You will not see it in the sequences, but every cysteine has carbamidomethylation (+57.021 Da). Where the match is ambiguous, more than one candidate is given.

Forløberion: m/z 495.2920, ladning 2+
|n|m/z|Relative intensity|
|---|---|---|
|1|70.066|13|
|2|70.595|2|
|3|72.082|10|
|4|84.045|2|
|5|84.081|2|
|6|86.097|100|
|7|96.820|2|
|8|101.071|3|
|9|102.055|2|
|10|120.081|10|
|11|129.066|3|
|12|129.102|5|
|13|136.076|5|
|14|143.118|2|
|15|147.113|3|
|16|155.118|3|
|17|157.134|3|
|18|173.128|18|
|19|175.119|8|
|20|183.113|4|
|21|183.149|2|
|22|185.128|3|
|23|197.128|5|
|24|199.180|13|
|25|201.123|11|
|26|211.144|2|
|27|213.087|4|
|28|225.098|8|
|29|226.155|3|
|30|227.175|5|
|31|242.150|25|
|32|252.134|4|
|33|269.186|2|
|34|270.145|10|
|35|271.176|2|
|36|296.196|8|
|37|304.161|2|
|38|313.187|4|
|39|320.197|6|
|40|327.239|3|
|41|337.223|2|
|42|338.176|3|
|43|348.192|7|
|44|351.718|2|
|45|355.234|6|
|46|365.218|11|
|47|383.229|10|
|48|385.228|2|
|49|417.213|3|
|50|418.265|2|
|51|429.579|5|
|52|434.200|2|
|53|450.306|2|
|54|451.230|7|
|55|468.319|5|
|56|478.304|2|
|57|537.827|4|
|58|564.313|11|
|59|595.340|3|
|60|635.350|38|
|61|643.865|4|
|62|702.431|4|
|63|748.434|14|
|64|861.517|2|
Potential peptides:
#1 GALIALFER (99%)
Chemical formula: C46H76N12O12
Calculated monoisotopic mass: 988.5706 Da
Bond coverage: 7 of 8
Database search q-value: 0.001
Stretches of unproven order: G1-A2
Peak identities: 175.119: y(1)+, 304.161: y(2)+, 451.230: y(3)+, 564.313: y(4)+, 635.350: y(5)+, 748.434: y(6)+, 861.517: y(7)+, 129.066: b(2)+, 242.150: b(3)+, 355.234: b(4)+, 434.200: y(3)-NH3+, 337.223: b(4)-H2O+, 101.071: a(2)+, 327.239: a(4)+, 157.134: internal-AL-CO, 185.128: internal-AL, 199.180: internal-LI-CO, 227.175: internal-LI, 84.045: imm. E-H2O, 86.097: imm. L/I, 102.055: imm. E, 120.081: imm. F

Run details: For digestion, trypsin was used. Spectra from Q Exactive, fragmentation method HCD.